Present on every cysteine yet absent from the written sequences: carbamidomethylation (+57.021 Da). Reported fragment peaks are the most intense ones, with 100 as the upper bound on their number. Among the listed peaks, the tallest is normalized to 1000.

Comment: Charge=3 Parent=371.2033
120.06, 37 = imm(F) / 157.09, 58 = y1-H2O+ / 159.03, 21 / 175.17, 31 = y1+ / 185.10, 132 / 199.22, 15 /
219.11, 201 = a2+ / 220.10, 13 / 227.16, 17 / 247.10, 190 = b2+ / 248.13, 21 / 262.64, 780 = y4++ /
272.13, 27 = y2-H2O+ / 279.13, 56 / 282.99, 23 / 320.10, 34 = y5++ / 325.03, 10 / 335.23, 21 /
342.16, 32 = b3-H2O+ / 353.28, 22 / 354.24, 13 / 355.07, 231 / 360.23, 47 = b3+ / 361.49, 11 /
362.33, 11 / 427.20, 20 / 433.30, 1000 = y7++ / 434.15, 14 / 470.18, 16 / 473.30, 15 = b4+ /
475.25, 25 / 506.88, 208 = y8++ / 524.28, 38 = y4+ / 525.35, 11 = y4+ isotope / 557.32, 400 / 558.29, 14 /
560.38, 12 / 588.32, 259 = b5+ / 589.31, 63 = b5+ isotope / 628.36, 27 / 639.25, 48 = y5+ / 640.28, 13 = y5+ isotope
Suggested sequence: VFLIDPHDR (99%)
Mods: none; Molecular formula: C51H78N14O14; Calculated monoisotopic mass: 1110.5822 Da; Mass error: +5.3 ppm; Intensity explained: 73%; Bond coverage: 6 of 8; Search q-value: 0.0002; Order taken from the database: P6-D8

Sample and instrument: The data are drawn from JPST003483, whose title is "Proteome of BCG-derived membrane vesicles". The sample originates from Mycobacterium tuberculosis variant bovis BCG. The proteomes of membrane vesicles (extracellular vesicles) from Mycobacterium bovis BCG were compared between two culture conditions: static culture in Sauton's medium, used for vaccine production, and planktonic culture in Mueller-Hinton II broth. Two samples came from each condition. Sample details: strain: BCG; material: membrane vesicles; extract: SDS-PAGE in-gel tryptic digest. Peptides were generated by digestion with trypsin. Data were collected on LTQ Orbitrap Velos Pro. The fragment scans are low resolution (about ±0.5 m/z).